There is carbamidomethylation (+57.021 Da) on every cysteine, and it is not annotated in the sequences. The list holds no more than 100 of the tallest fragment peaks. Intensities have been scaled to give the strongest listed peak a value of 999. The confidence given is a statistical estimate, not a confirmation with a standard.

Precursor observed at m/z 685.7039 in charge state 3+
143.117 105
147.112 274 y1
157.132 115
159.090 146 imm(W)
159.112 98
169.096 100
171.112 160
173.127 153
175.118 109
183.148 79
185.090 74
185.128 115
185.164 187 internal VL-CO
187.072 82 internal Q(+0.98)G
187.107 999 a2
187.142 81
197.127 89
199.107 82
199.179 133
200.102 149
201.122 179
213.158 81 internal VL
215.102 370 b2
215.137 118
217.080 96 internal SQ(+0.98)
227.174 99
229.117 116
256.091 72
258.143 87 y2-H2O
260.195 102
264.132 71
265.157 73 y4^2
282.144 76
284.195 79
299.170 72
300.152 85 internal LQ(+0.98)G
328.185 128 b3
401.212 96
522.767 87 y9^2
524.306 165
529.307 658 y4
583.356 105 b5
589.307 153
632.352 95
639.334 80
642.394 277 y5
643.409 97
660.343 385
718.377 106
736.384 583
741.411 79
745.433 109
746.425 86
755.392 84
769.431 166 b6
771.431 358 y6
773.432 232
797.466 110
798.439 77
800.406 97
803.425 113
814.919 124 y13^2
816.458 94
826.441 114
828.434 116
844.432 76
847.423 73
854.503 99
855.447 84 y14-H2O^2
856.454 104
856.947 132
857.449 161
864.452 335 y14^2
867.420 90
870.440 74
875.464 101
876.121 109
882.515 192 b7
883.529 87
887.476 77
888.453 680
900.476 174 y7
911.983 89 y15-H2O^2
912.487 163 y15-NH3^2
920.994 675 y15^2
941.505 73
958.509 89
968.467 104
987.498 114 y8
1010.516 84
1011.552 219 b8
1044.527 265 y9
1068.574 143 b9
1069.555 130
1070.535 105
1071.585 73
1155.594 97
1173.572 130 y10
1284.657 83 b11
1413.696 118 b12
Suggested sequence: DVLVRWLQ(+0.98)GSQ(+0.98)ELPREK, probability 0.99
Modifications: deamidation on Q8 and deamidation on Q11 | Explained intensity: 46% | Bonds covered: 13 of 16 | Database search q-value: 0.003

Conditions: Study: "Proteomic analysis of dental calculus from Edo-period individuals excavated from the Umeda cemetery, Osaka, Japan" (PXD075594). Conditions of this sample: organism: Homo sapiens; material: dental calculus (archaeological). The digesting enzyme was trypsin. Note that the data were acquired on Q Exactive Plus with HCD fragmentation.